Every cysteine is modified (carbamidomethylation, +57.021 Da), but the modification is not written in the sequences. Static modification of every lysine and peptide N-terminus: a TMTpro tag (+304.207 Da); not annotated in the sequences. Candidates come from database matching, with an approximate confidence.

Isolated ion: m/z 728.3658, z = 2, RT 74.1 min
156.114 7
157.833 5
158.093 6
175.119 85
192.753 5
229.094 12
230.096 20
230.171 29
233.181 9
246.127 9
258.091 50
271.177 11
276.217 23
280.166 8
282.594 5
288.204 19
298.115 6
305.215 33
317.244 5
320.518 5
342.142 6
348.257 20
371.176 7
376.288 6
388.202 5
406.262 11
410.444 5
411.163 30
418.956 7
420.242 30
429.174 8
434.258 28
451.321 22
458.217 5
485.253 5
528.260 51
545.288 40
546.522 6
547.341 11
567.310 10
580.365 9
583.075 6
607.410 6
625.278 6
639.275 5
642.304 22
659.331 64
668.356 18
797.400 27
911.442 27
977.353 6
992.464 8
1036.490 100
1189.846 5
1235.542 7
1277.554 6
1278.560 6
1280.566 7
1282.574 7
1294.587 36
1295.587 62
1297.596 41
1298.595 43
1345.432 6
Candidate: DFTENPCLR
Certainty: 0.99
PTMs: only the fixed ones | Calculated mass: 1454.7149 Da | Mass error: +1.5 ppm | Cleavages seen: 7 of 8 | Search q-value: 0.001 | From protein: GDNF family receptor alpha-2 (Gfra2, O35977) | Position in protein: 341-349 | Taxon: Rattus norvegicus | Observed mass: 1454.717 Da | Order taken from the database: P6-C7
Interpreted peaks:
* 175.119 = y1
* 288.204 = y2
* 545.288 = y4
* 659.331 = y5
* 1036.490 = y8
* 420.242 = b1
* 567.310 = b2
* 668.356 = b3
* 797.400 = b4
* 911.442 = b5
* 158.093 = y1-NH3
* 271.177 = y2-NH3
* 528.260 = y4-NH3
* 642.304 = y5-NH3
* 230.096 = int PC-CO
* 258.091 = int PC
* 371.176 = int PCL
* 305.215 = cleaved tag

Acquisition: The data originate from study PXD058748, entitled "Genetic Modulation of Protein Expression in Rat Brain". The analysed material came from Rattus norvegicus. Sample details: material: whole brain. Protein digestion was performed with trypsin. Measured on Orbitrap Fusion (HCD).